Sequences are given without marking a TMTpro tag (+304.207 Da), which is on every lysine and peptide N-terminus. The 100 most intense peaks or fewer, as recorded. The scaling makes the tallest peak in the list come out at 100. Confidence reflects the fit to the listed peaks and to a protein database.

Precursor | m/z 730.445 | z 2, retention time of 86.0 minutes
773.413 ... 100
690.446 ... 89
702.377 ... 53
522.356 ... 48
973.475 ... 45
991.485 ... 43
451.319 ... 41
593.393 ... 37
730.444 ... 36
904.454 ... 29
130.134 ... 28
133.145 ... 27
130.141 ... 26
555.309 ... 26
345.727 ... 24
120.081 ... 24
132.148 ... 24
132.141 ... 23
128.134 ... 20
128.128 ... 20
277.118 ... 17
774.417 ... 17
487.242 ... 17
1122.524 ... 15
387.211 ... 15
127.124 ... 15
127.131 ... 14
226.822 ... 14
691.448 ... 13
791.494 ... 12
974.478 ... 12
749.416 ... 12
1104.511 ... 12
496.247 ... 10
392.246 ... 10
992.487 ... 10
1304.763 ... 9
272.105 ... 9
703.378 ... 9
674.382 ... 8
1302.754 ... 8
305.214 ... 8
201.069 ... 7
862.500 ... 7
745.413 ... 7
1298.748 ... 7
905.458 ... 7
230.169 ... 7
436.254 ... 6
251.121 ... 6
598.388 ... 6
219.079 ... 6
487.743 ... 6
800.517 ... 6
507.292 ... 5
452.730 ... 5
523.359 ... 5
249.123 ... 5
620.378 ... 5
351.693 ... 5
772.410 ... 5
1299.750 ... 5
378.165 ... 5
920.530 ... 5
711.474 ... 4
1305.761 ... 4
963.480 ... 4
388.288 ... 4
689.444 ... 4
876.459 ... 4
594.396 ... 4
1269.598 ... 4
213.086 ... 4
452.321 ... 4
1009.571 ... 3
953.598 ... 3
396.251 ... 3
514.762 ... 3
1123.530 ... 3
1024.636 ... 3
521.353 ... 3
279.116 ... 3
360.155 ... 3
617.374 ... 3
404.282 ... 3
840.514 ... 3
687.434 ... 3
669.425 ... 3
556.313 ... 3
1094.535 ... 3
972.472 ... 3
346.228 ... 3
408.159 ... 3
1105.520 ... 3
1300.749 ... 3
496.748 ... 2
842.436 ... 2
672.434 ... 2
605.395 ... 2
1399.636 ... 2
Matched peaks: 451.319 y1+ +K, 598.388 y2+ +F, 711.474 y3+ +L, 840.514 y4+ +E, 953.598 y5+ +L, 1024.636 y6+ +A, 436.254 b1+ +M, 507.292 b2+ +A, 620.378 b3+ +L, 749.416 b4+ +E, 862.500 b5+ +L, 1009.571 b6+ +F, 730.444 precursor++, 120.081 F immonium, 305.214 intact tag, 127.124 tag reporter, 127.131 tag reporter, 128.128 tag reporter, 128.134 tag reporter, 130.134 tag reporter, 130.141 tag reporter, 132.141 tag reporter, 132.148 tag reporter, 133.145 tag reporter, 452.321 y1+ iso1
Leading candidate: MALELFK
ID confidence: 0.80
Other contenders: none in contention
Observed mass: 1458.875 Da

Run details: Protease used: trypsin. For these measurements the instrument was Orbitrap Fusion Lumos.